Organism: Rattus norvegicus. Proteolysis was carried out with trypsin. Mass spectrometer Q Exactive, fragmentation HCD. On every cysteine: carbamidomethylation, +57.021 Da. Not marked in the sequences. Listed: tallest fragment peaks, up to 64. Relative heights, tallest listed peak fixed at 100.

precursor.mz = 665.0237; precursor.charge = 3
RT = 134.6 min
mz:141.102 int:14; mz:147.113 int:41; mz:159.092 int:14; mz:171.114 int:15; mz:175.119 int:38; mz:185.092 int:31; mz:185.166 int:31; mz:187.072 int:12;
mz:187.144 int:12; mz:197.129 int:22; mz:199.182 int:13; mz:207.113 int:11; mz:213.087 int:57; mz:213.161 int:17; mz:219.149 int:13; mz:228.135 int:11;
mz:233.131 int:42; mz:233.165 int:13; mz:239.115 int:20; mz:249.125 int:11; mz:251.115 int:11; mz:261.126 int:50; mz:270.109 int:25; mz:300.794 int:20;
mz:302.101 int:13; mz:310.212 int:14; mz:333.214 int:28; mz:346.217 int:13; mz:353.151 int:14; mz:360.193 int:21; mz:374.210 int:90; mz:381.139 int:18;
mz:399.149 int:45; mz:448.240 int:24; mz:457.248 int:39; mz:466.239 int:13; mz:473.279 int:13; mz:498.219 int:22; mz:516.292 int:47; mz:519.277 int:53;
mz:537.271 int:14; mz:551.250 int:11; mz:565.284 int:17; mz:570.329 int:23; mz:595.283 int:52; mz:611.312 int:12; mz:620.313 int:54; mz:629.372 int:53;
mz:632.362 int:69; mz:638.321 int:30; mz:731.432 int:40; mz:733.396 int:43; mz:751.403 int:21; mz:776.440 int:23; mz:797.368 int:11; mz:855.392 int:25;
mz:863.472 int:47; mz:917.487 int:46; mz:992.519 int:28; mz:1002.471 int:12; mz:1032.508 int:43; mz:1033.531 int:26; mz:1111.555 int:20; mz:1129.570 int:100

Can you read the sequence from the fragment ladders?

Precursor m/z 665.0237, charge 3+, neutral mass 1992.049 Da.

y ions: C-terminus first, starting mass water plus a proton (19.018):
y1 147.113: +128.095 = K
y3 333.214: +186.101 = a mass that would fit S + V
y4 448.240: +115.026 = D
y5 519.277: +71.037 = A
y6 632.362: +113.085 = L/I
y7 731.432: +99.070 = V
y9 917.487: +186.055 = a mass that would fit A + D, or E + G
y10 1032.508: +115.021 = D
y11 1129.570: +97.062 = P
Going from the last y ion to the whole peptide (MH+): 863.49 = an open gap

Reading from the N-terminal end, the b series starts at a proton (1.007):
b2 261.126: +260.119 = a mass that would fit L/I + M(+15.99), or P + Y
b3 374.210: +113.084 = L/I
b4 537.271: +163.061 = Y
b5 638.321: +101.050 = T
b6 751.403: +113.082 = L/I

The complement of y 1129.570 lies 113.09 from b 751.403: L/I

So far the sequence reads <260.119>LYTLLPD<186.055>VLAD<186.101>K, with masses in place of the unread parts. I and L are not distinguished.

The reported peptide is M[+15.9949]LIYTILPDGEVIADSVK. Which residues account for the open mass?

The gap of 260.119 is M[+15.9949]L, calculated 260.119.
The gap of 186.055 is GE, calculated 186.064.
The gap of 186.101 is SV, calculated 186.100.
Whole peptide: calculated 1992.049 Da, measured 1992.049.

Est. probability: 0.99
Peak assignments:
- y1, 147.113
- int. PD-CO, 185.092
- int. VI-CO, 185.166
- int. GE, 187.072
- b2-CH4SO, 197.129
- int. PD, 213.087
- int. VI, 213.161
- a2, 233.131
- b2, 261.126
- int. PDG, 270.109
- b3-CH4SO, 310.212
- y3, 333.214
- a3, 346.217
- b3, 374.210
- int. PDGE, 399.149
- y4, 448.240
- b4-CH4SO, 473.279
- int. PDGEV, 498.219
- y5, 519.277
- b4, 537.271
- y11^2, 565.284
- b5-H2O, 620.313
- y6, 632.362
- b5, 638.321
- y7, 731.432
- b6-H2O, 733.396
- b6, 751.403
- y9, 917.487
- y10, 1032.508
- y11-H2O, 1111.555
- y11, 1129.570